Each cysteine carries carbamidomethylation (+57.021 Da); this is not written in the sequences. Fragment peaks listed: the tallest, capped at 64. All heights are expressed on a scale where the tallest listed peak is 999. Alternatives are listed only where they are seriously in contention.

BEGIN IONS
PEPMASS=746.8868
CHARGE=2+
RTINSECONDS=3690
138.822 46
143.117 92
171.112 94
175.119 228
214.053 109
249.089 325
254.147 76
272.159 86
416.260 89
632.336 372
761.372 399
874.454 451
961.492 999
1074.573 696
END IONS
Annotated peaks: y1 = 175.119 | y3 = 416.260 | y5 = 632.336 | y6 = 761.372 | y7 = 874.454 | y8 = 961.492 | y9 = 1074.573 | b2 = 171.112 | b3 = 272.159 | b3-H2O = 254.147 | a2 = 143.117 | TM(+15.99) internal = 249.089
Top candidate: VATM(+15.99)LSLESELQR - 99%
PTMs: oxidation on M4 | Elemental formula: C62H109N17O23S | Calculated monoisotopic mass: 1491.7603 Da | Bonds covered: 9 of 12 | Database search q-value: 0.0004 | Species: Homo sapiens | Observed mass: 1491.759 Da

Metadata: The biological material was derived from Homo sapiens. Conditions of this sample: strain: SK-N-AS; material: cell lysate; treatment: anti-V5 immunoprecipitation; time: 24 h after transfection; extract: V5 immunoprecipitate eluate; method: nanoLC C18, positive mode, DDA, Q Exactive. The sample was digested using trypsin.